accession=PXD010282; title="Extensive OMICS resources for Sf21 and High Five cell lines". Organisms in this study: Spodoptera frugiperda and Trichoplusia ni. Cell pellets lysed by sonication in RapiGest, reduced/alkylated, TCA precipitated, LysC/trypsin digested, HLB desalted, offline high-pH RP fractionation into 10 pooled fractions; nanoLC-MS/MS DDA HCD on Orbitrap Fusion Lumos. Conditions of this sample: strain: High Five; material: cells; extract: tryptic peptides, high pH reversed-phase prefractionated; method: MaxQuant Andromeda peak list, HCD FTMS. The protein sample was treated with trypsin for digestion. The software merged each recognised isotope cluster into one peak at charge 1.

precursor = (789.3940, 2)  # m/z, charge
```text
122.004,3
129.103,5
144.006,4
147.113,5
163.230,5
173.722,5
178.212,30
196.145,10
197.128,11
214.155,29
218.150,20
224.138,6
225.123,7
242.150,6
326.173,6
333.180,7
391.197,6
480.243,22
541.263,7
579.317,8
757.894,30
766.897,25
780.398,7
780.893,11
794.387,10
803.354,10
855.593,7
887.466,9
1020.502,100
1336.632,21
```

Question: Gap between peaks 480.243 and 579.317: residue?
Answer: The spacing of 99.074 matches valine (V), whose residue mass is 99.068.

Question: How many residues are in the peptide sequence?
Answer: A total of 14 residues.

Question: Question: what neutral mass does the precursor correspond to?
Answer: 1576.773 Da [(m/z − 1.00728) × 2].

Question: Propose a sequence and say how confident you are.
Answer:
  QLTTNPENTVFDAK	99%

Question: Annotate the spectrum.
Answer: 129.10 [y1-18], 147.11 [y1], 214.16 [a2], 218.15 [y2], 224.14 [b2-18], 225.12 [b2-17], 242.15 [b2], 326.17 [b3-17], 333.18 [y3], 480.24 [y4], 541.26 [b5-17], 579.32 [y5], 780.40 [prec-18^2], 780.89 [prec-17^2], 1020.50 [y9], 1336.63 [y12]

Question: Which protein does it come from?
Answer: Endoplasmic reticulum chaperone BIP (SFRICE016243.2, A0A2H1WX17, Spodoptera frugiperda), residues 86 to 99; number of other genes with the same peptide: 4.

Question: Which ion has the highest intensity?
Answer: m/z 1020.502 is labelled y9, which refers to the last 9 residues (PENTVFDAK), charge 1+.